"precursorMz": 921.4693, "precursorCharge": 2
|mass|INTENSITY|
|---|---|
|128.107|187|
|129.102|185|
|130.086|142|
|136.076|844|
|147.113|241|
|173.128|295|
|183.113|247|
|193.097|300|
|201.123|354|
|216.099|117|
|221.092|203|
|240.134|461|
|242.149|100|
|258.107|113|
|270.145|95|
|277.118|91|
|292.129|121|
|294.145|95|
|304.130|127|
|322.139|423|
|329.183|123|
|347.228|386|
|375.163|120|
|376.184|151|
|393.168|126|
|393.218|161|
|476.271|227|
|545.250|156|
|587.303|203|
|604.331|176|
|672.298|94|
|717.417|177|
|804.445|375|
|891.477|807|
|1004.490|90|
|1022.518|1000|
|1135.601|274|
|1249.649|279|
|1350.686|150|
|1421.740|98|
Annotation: y1 147.113, y3 347.228, y4 476.271, y5 604.331, y6 717.417, y7 804.445, y8 891.477, y9 1022.518, y10 1135.601, y11 1249.649, y12 1350.686, y13 1421.740, b2 201.123, y1-H2O 129.102, y1-NH3 130.086, y5-NH3 587.303, b2-H2O 183.113, b3-H2O 240.134, a2 173.128, int. GY-CO 193.097, int. TN 216.099, int. GY 221.092, int. LQ 242.149, int. QE 258.107, int. GYA 292.129, int. TGY-H2O 304.130, int. TGY 322.139, int. TNL 329.183, imm. Y 136.076
ID: VTGYATNLMSSLQESLK
Assignment confidence: near certain
Runners-up: nothing close
PTMs: none; Calculated monoisotopic mass: 1840.9241 Da; Precursor mass error: -0.0 ppm; Share of listed intensity explained: 86%; From protein: SPFH domain / Band 7 family protein (BG04_2120, A0A0B6AC21); Residues: 453-469; Neutral mass: 1840.924 Da

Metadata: Organism(s): Priestia megaterium NBRC 15308 = ATCC 14581. Recorded for this sample: strain: NBRC 15308 (ATCC 14581). Digestion of the proteins employed trypsin. The instrument was Q Exactive.